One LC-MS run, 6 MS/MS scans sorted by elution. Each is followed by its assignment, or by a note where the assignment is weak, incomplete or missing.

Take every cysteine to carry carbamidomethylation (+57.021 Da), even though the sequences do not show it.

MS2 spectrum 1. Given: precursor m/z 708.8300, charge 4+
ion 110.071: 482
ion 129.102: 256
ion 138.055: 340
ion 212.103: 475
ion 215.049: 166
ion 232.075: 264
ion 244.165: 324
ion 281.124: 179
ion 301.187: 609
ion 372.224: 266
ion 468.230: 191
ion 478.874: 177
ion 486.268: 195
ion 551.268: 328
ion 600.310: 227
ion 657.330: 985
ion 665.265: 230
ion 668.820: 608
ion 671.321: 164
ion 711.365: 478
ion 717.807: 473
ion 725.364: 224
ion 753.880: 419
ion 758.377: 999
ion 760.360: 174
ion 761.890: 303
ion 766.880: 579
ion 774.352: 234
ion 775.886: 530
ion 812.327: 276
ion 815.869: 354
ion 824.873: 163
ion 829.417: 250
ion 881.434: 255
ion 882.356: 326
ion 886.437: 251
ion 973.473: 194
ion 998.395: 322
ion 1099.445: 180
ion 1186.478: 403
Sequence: SRSHT[+79.9663]SEDARLNITPNSGATGNNAGPK (low) or SRSHTS[+79.9663]EDARLNITPNSGATGNNAGPK (very low)
The site of the modification is ambiguous.
Labelled peaks, taking the likeliest candidate:
244.165	y2
301.187	y3
372.224	y4
486.268	y5
600.310	y6
657.330	y7
758.377	y8
829.417	y9
886.437	y10
973.473	y11
468.230	b4
717.807	b12(2+)
478.874	b12(3+)
774.352	b13(2+)
824.873	b14(2+)
129.102	y1-H2O
551.268	b5-H3PO4
668.820	b12-H3PO4(2+)
725.364	b13-H3PO4(2+)
775.886	b14-H3PO4(2+)
815.869	b14-H2O(2+)
881.434	b16-H3PO4(2+)
212.103	internal PN
110.071	immonium H

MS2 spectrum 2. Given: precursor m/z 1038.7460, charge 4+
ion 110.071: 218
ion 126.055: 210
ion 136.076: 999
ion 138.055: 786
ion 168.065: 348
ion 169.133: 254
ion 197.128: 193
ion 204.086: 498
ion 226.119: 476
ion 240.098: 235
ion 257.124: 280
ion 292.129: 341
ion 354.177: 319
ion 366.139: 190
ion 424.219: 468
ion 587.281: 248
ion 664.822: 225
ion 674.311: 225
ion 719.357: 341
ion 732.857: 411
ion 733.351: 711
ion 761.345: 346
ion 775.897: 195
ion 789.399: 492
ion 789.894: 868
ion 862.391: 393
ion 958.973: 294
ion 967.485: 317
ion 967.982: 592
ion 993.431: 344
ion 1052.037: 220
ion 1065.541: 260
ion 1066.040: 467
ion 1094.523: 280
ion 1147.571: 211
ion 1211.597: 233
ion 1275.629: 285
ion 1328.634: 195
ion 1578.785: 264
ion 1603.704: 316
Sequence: RPTEQQQPQ[+0.9840]PHHIPTSAPVYQQPQQQQMTSSYGGYK (very low) or RPTEQ[+0.9840]QQPQPHHIPTSAPVYQQPQQQQMTSSYGGYK (very low) or RPTEQQQ[+0.9840]PQPHHIPTSAPVYQQPQQQQMTSSYGGYK (very low) or RPTEQQ[+0.9840]QPQPHHIPTSAPVYQQPQQQQMTSSYGGYK (very low)
The site of the modification is ambiguous.
Labelled peaks, taking the likeliest candidate:
424.219	y4
587.281	y5
674.311	y6
761.345	y7
862.391	y8
993.431	y9
1094.523	b9
1328.634	b11
664.822	b11(2+)
733.351	b12(2+)
1578.785	b13
789.894	b13(2+)
967.982	b17(2+)
1066.040	b19(2+)
1147.571	b20(2+)
1211.597	b21(2+)
1275.629	b22(2+)
958.973	b17-H2O(2+)
169.133	internal PV-CO
197.128	internal PV
226.119	internal QP
257.124	internal QQ
292.129	internal YQ
354.177	internal QQP
110.071	immonium H
136.076	immonium Y

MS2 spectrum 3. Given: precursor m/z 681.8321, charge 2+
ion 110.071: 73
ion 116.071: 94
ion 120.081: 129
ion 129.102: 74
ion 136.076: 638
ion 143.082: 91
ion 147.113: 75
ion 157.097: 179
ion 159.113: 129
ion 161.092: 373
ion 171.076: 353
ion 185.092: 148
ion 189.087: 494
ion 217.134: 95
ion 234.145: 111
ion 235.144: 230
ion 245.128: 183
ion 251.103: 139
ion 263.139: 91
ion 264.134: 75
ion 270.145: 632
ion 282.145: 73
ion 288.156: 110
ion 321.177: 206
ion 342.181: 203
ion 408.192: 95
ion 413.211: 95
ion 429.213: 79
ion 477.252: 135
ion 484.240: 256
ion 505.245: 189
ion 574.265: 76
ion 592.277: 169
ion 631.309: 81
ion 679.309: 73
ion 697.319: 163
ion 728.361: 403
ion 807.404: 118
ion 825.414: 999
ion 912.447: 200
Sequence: TSVYSPPFYSSK (high)
Calculated mass: 1361.6503 Da
Cleavage: one end was not made by the enzyme
Stretches of unproven order: T1-S2
Labelled peaks:
147.113	y1
234.145	y2
321.177	y3
484.240	y4
631.309	y5
728.361	y6
825.414	y7
413.211	y7(2+)
912.447	y8
189.087	b2
288.156	b3
129.102	y1-H2O
807.404	y7-H2O
171.076	b2-H2O
270.145	b3-H2O
161.092	a2
157.097	internal SP-CO
185.092	internal SP
217.134	internal PF-CO
235.144	internal VY-CO
245.128	internal PF
251.103	internal YS
263.139	internal VY
264.134	internal SPP-H2O
282.145	internal SPP
342.181	internal PPF
408.192	internal PFY
429.213	internal SPPF
505.245	internal PPFY
592.277	internal PPFYS
679.309	internal PPFYSS
120.081	immonium F
136.076	immonium Y

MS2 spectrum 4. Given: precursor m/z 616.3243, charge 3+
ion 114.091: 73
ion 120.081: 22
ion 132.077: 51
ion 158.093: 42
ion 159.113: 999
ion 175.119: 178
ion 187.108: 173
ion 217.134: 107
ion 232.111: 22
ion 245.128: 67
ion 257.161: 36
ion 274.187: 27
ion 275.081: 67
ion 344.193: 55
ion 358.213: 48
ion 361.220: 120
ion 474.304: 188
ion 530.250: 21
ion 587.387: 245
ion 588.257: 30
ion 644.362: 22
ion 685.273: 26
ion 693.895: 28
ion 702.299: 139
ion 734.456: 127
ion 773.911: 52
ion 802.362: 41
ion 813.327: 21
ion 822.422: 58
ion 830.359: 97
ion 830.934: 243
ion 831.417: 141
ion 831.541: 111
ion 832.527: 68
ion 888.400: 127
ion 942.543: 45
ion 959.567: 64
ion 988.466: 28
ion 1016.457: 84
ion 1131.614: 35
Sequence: SVNCVRGDQPFLISVR (high)
Calculated mass: 1845.9520 Da
Cleavage: one end was not made by the enzyme
Stretches of unproven order: S1-V2, G7-D8
Labelled peaks:
175.119	y1
274.187	y2
361.220	y3
474.304	y4
587.387	y5
734.456	y6
959.567	y8
1131.614	y10
644.362	y11(2+)
693.895	y12(2+)
773.911	y13(2+)
830.934	y14(2+)
187.108	b2
888.400	b8
1016.457	b9
158.093	y1-NH3
257.161	y2-NH3
344.193	y3-NH3
942.543	y8-NH3
822.422	y14-NH3(2+)
159.113	a2
988.466	a9
217.134	internal PF-CO
245.128	internal PF
275.081	internal NC
358.213	internal PFL
530.250	internal NCVR
120.081	immonium F

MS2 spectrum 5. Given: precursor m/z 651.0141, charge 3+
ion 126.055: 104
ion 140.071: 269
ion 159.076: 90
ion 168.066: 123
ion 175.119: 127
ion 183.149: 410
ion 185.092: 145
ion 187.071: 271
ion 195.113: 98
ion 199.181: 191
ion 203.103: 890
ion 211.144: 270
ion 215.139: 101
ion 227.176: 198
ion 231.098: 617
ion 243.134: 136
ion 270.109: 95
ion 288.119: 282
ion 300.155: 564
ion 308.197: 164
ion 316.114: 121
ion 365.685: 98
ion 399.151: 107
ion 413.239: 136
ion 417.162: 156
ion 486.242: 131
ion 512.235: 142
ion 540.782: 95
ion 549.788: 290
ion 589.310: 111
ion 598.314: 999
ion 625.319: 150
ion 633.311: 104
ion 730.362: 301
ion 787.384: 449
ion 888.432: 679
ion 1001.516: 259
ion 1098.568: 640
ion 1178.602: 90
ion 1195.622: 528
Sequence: TEGELLLPPLTGPFSHSR (high)
Calculated mass: 1950.0211 Da
Cleavage: one end was not made by the enzyme
Stretches of unproven order: T1-E2, S15-S17
Labelled peaks:
175.119	y1
486.242	y4
633.311	y5
730.362	y6
365.685	y6(2+)
787.384	y7
888.432	y8
1001.516	y9
1098.568	y10
549.788	y10(2+)
1195.622	y11
598.314	y11(2+)
231.098	b2
288.119	b3
417.162	b4
540.782	y10-H2O(2+)
1178.602	y11-NH3
589.310	y11-H2O(2+)
270.109	b3-H2O
399.151	b4-H2O
512.235	b5-H2O
625.319	b6-H2O
203.103	a2
159.076	internal TG
183.149	internal LP-CO
187.071	internal EG
195.113	internal PP
199.181	internal LL-CO
211.144	internal LP
215.139	internal LT
227.176	internal LL
243.134	internal EL
300.155	internal GEL
308.197	internal LPP
316.114	internal EGE
413.239	internal GELL

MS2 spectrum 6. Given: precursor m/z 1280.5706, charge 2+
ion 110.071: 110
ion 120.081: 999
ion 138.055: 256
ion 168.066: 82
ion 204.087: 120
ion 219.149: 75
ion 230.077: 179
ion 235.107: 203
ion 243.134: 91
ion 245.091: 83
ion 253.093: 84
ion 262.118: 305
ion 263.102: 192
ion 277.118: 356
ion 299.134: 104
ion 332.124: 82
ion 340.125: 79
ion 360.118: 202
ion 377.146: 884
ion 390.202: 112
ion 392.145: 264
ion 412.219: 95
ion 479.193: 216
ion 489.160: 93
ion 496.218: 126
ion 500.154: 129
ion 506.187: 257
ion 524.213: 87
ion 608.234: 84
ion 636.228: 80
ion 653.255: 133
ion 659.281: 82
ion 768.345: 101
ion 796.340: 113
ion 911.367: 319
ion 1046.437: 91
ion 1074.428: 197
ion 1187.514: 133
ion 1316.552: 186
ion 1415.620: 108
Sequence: FNDFEIVPSNLCSHDYLEVFD (low)
Labelled peaks:
262.118	b2
377.146	b3
524.213	b4
653.255	b5
263.102	y2-H2O
245.091	b2-NH3
360.118	b3-NH3
636.228	b5-NH3
496.218	a4
230.077	internal ND
243.134	internal EI
253.093	internal HD
277.118	internal FE
299.134	internal PSN
340.125	internal SHD
390.202	internal FEI
392.145	internal DFE
412.219	internal PSNL
500.154	internal CSHD
506.187	internal NDFE
659.281	internal PSNLCS
110.071	immonium H
120.081	immonium F

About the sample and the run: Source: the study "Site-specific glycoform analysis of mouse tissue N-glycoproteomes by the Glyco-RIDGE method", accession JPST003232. Organism of origin: Mus musculus. Conditions of this sample: material: kidney. Proteins were proteolysed with trypsin. Acquisition was done on LTQ Orbitrap Velos.